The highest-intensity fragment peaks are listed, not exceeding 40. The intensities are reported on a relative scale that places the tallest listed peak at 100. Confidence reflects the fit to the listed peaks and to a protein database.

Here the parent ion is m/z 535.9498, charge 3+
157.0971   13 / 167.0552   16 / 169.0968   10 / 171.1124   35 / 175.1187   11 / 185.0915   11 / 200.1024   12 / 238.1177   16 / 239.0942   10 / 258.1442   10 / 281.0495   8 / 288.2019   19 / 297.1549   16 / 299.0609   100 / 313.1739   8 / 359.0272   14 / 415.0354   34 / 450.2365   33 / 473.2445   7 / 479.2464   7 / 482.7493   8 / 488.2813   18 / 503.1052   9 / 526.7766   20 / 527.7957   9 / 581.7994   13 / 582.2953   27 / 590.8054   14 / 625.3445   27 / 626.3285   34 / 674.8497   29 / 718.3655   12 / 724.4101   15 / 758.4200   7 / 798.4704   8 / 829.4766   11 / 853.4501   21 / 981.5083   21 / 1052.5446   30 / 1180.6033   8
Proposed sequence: VASPAQAQEVHAELR (prob. 0.99)
Modifications: none
Molecular formula: C68H112N22O23
Calculated monoisotopic mass: 1604.8271 Da
Share of listed intensity explained: 63%
Bond coverage: 11 of 14
Measured neutral mass: 1604.828 Da
Residues whose order the peaks leave open: V1-A2, A7-Q8, A12-E13
Identified fragments: 175.1187: y1 | 288.2019: y2 | 488.2813: y4 | 625.3445: y5 | 313.1739: y5++ | 724.4101: y6 | 853.4501: y7 | 1052.5446: y9 | 526.7766: y9++ | 1180.6033: y10 | 590.8054: y10++ | 626.3285: y11++ | 674.8497: y12++ | 450.2365: y12+++ | 718.3655: y13++ | 479.2464: y13+++ | 171.1124: b2 | 258.1442: b3 | 482.7493: y8-NH3++ | 581.7994: y10-H2O++ | 582.2953: y10-NH3++ | 157.0971: int SP-CO | 169.0968: int PA | 185.0915: int SP | 200.1024: int AQ | 297.1549: int PAQ

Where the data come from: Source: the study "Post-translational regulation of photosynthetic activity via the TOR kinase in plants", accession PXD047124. This sample is of Nicotiana benthamiana origin. Recorded for this sample: material: leaf; treatment: biotin labelling; time: 2 h; extract: streptavidin enrichment of biotinylated proteins. Cleaved with trypsin. Instrument and fragmentation method: Q Exactive, HCD.